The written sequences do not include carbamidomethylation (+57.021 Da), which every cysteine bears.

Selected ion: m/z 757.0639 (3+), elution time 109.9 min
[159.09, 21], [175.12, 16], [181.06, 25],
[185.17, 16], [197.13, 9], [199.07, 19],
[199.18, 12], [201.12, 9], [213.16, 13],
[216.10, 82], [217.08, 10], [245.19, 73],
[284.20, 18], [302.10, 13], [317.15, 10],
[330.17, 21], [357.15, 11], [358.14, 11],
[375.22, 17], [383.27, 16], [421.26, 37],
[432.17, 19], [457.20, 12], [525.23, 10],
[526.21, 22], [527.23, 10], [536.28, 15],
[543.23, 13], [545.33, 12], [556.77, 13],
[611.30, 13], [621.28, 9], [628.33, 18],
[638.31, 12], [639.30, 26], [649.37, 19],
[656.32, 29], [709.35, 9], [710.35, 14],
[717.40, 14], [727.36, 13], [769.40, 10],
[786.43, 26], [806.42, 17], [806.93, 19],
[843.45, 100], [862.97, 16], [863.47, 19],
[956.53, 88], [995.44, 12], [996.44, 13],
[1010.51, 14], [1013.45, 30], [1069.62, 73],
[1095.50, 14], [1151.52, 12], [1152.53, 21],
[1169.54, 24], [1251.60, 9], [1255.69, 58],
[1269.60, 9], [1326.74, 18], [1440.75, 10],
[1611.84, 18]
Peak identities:
y1 +R 175.12
y3 +FV 421.26
y4 +D 536.28
y5 +I 649.37
y6 +H 786.43
y7 +G 843.45
y8 +L 956.53
y9 +L 1069.62
y10 +W 1255.69
y11 +A 1326.74
y14 +GNN 1611.84
y14++ 806.42
y15++ +I 862.97
b2 +SQ 216.10
b3 +T 317.15
b4 +D 432.17
y6-NH3 769.40
b2-NH3 199.07
TD internal 217.08
IIG internal 284.20
TDI internal 330.17
GNNA internal 357.15
imm. W 159.09
y14++ isotope 806.93
y15++ isotope 863.47
Rank 1: SQTDIIGNNAWLLGHIDFVR, probability 0.99
Modified residues: none
Molecular formula: C102H157N29O30
Calculated monoisotopic mass: 2268.1651 Da
Precursor error: +2.1 ppm
Share of listed intensity explained: 55%
Bond coverage: 15 of 19

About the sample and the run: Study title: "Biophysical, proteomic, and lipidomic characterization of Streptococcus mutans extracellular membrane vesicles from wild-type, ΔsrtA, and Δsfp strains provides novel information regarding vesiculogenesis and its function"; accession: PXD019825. The biological material was derived from Streptococcus mutans serotype C. Sample conditions: material: cytoplasmic membrane; medium: Terleckyj defined medium; genotype: srtA deletion. The enzyme used for digestion was trypsin. Run on Q Exactive HF.